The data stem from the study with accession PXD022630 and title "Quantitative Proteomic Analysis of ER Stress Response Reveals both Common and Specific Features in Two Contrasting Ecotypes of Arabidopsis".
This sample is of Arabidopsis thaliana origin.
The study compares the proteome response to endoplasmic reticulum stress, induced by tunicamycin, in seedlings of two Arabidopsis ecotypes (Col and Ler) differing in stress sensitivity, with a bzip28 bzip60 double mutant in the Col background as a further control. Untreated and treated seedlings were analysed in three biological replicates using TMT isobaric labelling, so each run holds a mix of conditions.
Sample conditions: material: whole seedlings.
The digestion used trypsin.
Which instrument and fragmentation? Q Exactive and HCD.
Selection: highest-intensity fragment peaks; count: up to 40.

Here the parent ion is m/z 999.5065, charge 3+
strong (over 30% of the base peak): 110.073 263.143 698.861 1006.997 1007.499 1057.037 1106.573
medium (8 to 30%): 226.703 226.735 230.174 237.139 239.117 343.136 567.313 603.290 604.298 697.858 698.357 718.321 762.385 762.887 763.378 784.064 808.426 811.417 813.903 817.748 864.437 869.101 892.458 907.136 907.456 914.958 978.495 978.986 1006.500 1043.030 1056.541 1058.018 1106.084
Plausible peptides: {"[+229.1629]-EEDDGK[+229.1629]FDETTTQGVVHTATNPF": "90%"}
Modified residues: a TMT 6/10/11-plex tag on the N-terminus and a TMT 6/10/11-plex tag on K6; Chemical formula: C124[13C]8H200N30[15N]2O47; Matched intensity: 31%; Bonds covered: 6 of 22; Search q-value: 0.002; Order not fixed by the main ion series: E1-D3, G5-D8, T10-G14, V15-N21, P22-F23
Peak identities: y_2 +PF (263.143) | b_3 +[+229.1629]-EED (603.290) | b_4 +D (718.321) | b_8++ (697.858) | b_9++ +E (762.385) | b_14++ (1006.500) | H immonium (110.073) | tag ion (230.174) | b_9++ isotope (762.887) | b_9++ 2nd isotope (763.378)